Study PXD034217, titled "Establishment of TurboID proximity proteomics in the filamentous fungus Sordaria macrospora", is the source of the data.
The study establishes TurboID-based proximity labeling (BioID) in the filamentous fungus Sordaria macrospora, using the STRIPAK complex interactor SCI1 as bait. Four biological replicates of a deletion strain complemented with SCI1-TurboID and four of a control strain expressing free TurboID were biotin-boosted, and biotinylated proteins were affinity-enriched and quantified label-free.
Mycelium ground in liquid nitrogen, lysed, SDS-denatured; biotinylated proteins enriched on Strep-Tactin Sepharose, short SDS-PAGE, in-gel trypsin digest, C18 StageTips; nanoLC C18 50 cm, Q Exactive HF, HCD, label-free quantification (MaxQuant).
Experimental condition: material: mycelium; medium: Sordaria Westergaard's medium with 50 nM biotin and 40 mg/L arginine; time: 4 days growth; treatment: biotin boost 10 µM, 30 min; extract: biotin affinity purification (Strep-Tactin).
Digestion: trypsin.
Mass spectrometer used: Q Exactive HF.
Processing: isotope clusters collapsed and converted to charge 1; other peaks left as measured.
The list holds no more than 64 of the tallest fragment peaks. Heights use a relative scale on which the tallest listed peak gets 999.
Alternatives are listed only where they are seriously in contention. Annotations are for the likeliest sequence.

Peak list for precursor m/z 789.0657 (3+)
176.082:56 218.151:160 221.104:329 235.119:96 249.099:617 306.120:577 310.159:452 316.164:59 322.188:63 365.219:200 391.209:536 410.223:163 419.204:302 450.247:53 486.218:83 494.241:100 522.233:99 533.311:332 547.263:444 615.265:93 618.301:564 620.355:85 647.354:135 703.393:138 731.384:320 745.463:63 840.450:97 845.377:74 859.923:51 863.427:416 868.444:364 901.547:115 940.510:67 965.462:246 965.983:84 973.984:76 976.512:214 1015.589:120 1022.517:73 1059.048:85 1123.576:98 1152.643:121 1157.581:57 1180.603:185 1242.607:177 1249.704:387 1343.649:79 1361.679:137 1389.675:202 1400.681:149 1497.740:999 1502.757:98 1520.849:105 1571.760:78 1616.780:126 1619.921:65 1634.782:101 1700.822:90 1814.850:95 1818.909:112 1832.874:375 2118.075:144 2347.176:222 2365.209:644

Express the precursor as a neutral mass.
2364.175 Da; that is (m/z − 1.00728) times 3.

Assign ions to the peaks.
1497.740: y14 | 249.099: b2 | 306.120: b3 | 618.301: b6 | 391.209: a4 | 547.263: b5 | 863.427: y8 | 1832.874: b17 | 868.444: b8 | 533.311: y5 | 221.104: a2 | 731.384: b7 | 419.204: b4 | 965.462: b18 2+ | 976.512: y9 | 1389.675: b13 | 365.219: y3 | 1180.603: y11 | 1242.607: b12 | 218.151: y2 | 1400.681: y13 | 703.393: a7 | 1361.679: a13 | 647.354: y6 | 1616.780: y15-H2O | 1818.909: y17 | 522.233: int PGYGF | 1123.576: y10 | 1502.757: b14 | 840.450: a8 | 235.119: int HP | 1814.850: b17-H2O | 1700.822: b16-H2O | 1059.048: y20 2+ | 973.984: y18 2+ | 1022.517: b10 | 322.188: int ALH | 316.164: int PAF | 450.247: int QALH | 859.923: b16 2+

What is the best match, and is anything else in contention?
#1 [Gln->pyro-Glu]-QHGIQALHPGYGFLSENPAFAK, 99%

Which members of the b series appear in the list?
b2, b3, b4, b5, b6, b7, b8, b10, b12, b13, b14, b16, b17 and b18.